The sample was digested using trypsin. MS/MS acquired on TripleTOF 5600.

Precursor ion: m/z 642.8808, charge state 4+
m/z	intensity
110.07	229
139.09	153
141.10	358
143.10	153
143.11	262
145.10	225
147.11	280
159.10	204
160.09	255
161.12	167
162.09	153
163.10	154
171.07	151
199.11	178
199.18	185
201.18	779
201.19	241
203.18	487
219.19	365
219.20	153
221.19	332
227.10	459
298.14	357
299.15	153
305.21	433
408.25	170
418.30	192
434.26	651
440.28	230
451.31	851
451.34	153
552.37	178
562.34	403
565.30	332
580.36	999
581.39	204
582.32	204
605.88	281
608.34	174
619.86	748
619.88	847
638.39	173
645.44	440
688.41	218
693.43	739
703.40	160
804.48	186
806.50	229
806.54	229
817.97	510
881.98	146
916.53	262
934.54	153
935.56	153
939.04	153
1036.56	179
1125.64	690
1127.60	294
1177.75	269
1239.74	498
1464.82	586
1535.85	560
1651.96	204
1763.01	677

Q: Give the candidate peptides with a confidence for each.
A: (itraq8)-EMQK(itraq8)LPEAVQLIEK(itraq8), 99%

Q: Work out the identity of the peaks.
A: b1 at 434.26, y2-H2O at 562.34, b2 at 565.30, y2 at 580.36, b5^2+ at 619.88, p-H2O^4+ at 638.39, y4 at 806.54, b9^2+ at 817.97, b4 at 1125.64, b7 at 1464.82, b8 at 1535.85, b10 at 1763.01

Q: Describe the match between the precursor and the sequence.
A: The error is -7.1 ppm, given a calculated m/z of 642.8854.

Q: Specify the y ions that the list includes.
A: y2 and y4.

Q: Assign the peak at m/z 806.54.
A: The annotation at m/z 806.54 is y4, which stands for the last 4 residues (LIEK), charge 1+.